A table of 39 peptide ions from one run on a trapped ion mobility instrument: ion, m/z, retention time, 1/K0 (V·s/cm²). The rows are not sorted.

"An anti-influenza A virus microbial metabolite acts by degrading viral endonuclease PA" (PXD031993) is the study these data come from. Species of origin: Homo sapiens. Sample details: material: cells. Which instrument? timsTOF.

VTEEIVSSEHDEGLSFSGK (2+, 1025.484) RT 39.0 min; 1/K0 = 1.214
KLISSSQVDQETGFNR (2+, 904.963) RT 27.7 min; 1/K0 = 1.127
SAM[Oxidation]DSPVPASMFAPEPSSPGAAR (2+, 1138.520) RT 54.2 min; 1/K0 = 1.243
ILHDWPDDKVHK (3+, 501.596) RT 17.5 min; 1/K0 = 0.787
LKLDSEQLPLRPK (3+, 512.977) RT 37.0 min; 1/K0 = 0.840
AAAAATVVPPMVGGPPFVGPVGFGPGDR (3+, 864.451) RT 83.2 min; 1/K0 = 0.965
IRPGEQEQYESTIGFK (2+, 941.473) RT 34.7 min; 1/K0 = 1.132
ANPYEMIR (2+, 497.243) RT 33.5 min; 1/K0 = 0.839
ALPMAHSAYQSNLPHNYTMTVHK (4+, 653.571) RT 35.4 min; 1/K0 = 0.900
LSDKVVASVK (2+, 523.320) RT 15.7 min; 1/K0 = 0.910
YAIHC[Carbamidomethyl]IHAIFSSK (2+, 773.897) RT 37.3 min; 1/K0 = 1.087
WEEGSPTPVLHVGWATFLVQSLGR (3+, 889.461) RT 87.2 min; 1/K0 = 0.971
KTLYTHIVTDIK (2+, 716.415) RT 28.1 min; 1/K0 = 1.050
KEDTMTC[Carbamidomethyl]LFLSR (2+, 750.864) RT 48.8 min; 1/K0 = 1.017
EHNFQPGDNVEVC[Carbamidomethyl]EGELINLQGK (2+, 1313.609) RT 55.1 min; 1/K0 = 1.336
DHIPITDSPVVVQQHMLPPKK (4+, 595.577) RT 43.6 min; 1/K0 = 0.863
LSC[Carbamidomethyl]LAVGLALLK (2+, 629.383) RT 79.4 min; 1/K0 = 1.019
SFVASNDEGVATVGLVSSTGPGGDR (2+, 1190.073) RT 55.2 min; 1/K0 = 1.272
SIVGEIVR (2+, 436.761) RT 39.8 min; 1/K0 = 0.793
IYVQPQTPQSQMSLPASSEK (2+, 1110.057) RT 43.2 min; 1/K0 = 1.237
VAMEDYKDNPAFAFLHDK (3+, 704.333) RT 59.9 min; 1/K0 = 0.957
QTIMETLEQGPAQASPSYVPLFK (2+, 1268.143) RT 81.6 min; 1/K0 = 1.331
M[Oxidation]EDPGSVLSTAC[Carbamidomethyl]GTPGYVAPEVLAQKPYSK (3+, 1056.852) RT 61.6 min; 1/K0 = 1.090
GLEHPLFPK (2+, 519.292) RT 31.3 min; 1/K0 = 0.868
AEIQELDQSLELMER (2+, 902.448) RT 70.4 min; 1/K0 = 1.114
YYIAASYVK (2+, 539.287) RT 37.5 min; 1/K0 = 0.890
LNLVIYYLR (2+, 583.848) RT 77.0 min; 1/K0 = 0.920
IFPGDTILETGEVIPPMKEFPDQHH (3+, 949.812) RT 76.0 min; 1/K0 = 1.054
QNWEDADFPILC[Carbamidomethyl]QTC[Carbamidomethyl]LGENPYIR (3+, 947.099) RT 82.4 min; 1/K0 = 1.014
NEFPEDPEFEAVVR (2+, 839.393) RT 60.3 min; 1/K0 = 1.065
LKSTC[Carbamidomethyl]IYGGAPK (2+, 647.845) RT 16.2 min; 1/K0 = 0.967
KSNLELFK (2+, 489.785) RT 28.2 min; 1/K0 = 0.845
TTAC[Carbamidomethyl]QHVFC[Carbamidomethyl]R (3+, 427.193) RT 12.2 min; 1/K0 = 0.760
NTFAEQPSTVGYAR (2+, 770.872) RT 30.3 min; 1/K0 = 1.024
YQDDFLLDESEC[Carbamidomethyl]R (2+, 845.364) RT 52.2 min; 1/K0 = 1.082
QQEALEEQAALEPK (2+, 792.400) RT 31.9 min; 1/K0 = 1.057
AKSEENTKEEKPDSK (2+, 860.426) RT 3.3 min; 1/K0 = 1.062
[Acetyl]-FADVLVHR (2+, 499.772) RT 35.4 min; 1/K0 = 0.859
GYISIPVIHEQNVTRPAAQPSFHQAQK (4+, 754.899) RT 45.3 min; 1/K0 = 1.008